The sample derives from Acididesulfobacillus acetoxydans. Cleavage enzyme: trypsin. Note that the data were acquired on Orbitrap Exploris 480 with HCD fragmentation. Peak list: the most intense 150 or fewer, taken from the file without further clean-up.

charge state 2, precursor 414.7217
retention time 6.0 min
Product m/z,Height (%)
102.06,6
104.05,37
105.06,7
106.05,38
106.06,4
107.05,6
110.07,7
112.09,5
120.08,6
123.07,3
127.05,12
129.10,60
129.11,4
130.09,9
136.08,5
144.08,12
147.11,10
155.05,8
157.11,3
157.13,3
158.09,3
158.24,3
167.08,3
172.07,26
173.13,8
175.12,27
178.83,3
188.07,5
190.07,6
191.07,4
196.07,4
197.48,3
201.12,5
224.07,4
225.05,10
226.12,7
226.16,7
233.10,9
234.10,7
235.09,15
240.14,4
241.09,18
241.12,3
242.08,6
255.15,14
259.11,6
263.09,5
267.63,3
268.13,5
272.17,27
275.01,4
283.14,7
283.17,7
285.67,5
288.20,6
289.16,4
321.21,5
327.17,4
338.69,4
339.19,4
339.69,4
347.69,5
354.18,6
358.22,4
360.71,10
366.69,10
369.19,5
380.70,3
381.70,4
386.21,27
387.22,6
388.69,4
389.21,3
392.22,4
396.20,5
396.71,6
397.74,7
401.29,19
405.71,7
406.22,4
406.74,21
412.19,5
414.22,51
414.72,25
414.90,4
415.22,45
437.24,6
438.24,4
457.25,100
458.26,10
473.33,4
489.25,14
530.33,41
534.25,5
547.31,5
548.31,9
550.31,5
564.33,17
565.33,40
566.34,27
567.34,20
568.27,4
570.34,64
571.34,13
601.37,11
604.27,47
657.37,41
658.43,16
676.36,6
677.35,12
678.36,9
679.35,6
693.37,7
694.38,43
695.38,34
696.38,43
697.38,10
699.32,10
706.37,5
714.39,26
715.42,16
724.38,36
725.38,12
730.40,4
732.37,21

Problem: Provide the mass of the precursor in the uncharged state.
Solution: Mass (neutral) 827.429 Da, computed as (m/z − 1.00728) × 2.

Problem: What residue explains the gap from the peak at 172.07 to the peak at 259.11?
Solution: Difference 87.04, in line with serine (S) (residue mass 87.03).

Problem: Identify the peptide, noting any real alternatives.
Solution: NGSLANPR
Est. probability: 99%

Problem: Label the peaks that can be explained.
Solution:
457.25	y4
570.34	y5
696.38	y7-H2O
657.37	y6
386.21	y3
175.12	y1
272.17	y2
172.07	b2
714.39	y7
241.09	b3-H2O
255.15	y2-NH3
571.34	y5 isotope
144.08	a2
458.26	y4 isotope
155.05	b2-NH3
283.14	internal-ANP
354.18	b4-H2O
242.08	b3-NH3
259.11	b3
387.22	y3 isotope
112.09	imm R-NH3
369.19	y3-NH3
129.11	imm R
158.09	y1-NH3
157.11	y1-H2O

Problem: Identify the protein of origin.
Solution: Glycosyltransferase family 36 (DEACI_2088, A0A8S0WYD3), residues 2482 to 2489.

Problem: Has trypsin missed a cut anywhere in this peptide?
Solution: The peptide contains none.